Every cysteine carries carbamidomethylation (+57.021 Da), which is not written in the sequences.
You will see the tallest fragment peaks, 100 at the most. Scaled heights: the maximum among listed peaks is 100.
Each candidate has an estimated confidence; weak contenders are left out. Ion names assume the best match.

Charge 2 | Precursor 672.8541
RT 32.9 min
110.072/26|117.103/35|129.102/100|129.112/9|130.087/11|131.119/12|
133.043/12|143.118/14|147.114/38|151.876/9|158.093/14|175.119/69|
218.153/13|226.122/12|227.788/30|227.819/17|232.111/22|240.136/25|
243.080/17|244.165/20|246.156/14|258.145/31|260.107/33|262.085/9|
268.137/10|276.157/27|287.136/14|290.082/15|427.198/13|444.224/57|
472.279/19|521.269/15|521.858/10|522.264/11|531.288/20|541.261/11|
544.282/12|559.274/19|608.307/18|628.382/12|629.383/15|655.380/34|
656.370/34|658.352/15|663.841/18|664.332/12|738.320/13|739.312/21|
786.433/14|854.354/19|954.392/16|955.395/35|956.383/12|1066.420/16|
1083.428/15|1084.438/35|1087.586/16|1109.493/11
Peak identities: y1 (147.11) | y2 (276.16) | y4 (472.28) | y6 (658.35) | y7 (786.43) | y10²⁺ (544.28) | b2 (258.15) | b5 (559.27) | y1-H2O (129.10) | y1-NH3 (130.09) | b2-H2O (240.14) | b5-H2O (541.26) | prec-H2O²⁺ (663.84) | prec-NH3²⁺ (664.33)
Likeliest peptide: KEDSVKGEPVEK
Confidence in the match: 0.99
Modifications: none; Mass error: +0.3 ppm; Backbone bonds with an ion: 6 of 11; Source protein: SAFB-like transcription modulator (Sltm, Q8CH25); Protein's organism: Mus musculus; Observed mass: 1343.694 Da

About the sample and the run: Sample organism: Mus musculus. Proteins were cut into peptides with trypsin. Note that the data were acquired on Orbitrap Exploris 480 with HCD fragmentation.